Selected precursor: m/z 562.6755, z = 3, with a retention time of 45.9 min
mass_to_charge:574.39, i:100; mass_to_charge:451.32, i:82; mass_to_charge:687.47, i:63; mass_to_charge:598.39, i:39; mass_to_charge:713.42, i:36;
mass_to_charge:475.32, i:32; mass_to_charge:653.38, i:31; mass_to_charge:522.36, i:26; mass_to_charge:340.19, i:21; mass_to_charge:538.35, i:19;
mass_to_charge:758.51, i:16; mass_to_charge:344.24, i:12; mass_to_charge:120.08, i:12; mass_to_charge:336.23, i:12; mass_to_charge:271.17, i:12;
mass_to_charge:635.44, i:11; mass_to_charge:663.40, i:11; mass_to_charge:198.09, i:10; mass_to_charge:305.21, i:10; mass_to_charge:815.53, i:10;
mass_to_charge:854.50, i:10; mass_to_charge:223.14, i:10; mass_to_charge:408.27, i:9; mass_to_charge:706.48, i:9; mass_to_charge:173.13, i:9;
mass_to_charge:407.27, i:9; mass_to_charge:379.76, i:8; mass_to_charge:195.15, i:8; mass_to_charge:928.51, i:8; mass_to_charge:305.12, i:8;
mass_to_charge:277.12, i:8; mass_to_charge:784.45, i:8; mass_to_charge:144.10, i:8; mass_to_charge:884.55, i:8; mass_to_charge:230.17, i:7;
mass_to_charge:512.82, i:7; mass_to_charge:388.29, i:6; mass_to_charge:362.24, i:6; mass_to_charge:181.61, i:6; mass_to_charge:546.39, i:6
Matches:
1. (+304.21)-GLVLAGSADFK(+304.21) | 99%
Formula: C65[13C]14H130N14[15N]4O21; Theoretical neutral mass: 1685.0009 Da; Mass error: +2.2 ppm; Matched intensity: 60%; Cleavages seen: 10 of 10; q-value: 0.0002; Protein's organism: Mus musculus; Neutral mass: 1685.005 Da; Cleavage: one end was not made by the enzyme; Stretches of unproven order: none
Assigned peaks:
mass_to_charge:574.39, i:100, assignment:b3; mass_to_charge:451.32, i:82, assignment:y1; mass_to_charge:687.47, i:63, assignment:b4; mass_to_charge:598.39, i:39, assignment:y2; mass_to_charge:713.42, i:36, assignment:y3;
mass_to_charge:475.32, i:32, assignment:b2; mass_to_charge:653.38, i:31, assignment:unassigned; mass_to_charge:522.36, i:26, assignment:unassigned; mass_to_charge:340.19, i:21, assignment:unassigned; mass_to_charge:538.35, i:19, assignment:unassigned;
mass_to_charge:758.51, i:16, assignment:b5; mass_to_charge:344.24, i:12, assignment:unassigned; mass_to_charge:120.08, i:12, assignment:imm. F; mass_to_charge:336.23, i:12, assignment:unassigned; mass_to_charge:271.17, i:12, assignment:unassigned;
mass_to_charge:635.44, i:11, assignment:unassigned; mass_to_charge:663.40, i:11, assignment:unassigned; mass_to_charge:198.09, i:10, assignment:unassigned; mass_to_charge:305.21, i:10, assignment:intact tag; mass_to_charge:815.53, i:10, assignment:b6;
mass_to_charge:854.50, i:10, assignment:unassigned; mass_to_charge:223.14, i:10, assignment:unassigned; mass_to_charge:408.27, i:9, assignment:unassigned; mass_to_charge:706.48, i:9, assignment:unassigned; mass_to_charge:173.13, i:9, assignment:unassigned;
mass_to_charge:407.27, i:9, assignment:unassigned; mass_to_charge:379.76, i:8, assignment:unassigned; mass_to_charge:195.15, i:8, assignment:unassigned; mass_to_charge:928.51, i:8, assignment:y6; mass_to_charge:305.12, i:8, assignment:unassigned;
mass_to_charge:277.12, i:8, assignment:unassigned; mass_to_charge:784.45, i:8, assignment:y4; mass_to_charge:144.10, i:8, assignment:unassigned; mass_to_charge:884.55, i:8, assignment:b7-H2O; mass_to_charge:230.17, i:7, assignment:unassigned;
mass_to_charge:512.82, i:7, assignment:unassigned; mass_to_charge:388.29, i:6, assignment:unassigned; mass_to_charge:362.24, i:6, assignment:b1; mass_to_charge:181.61, i:6, assignment:unassigned; mass_to_charge:546.39, i:6, assignment:a3

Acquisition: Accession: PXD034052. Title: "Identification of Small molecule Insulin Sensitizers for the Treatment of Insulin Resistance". Organism: Mus musculus. Experimental condition: multiplex: pooled TMTpro-16plex channels of mixed experimental conditions. Cleavage enzyme: trypsin. The mass spectrometer used was Orbitrap Eclipse, with HCD as the fragmentation method.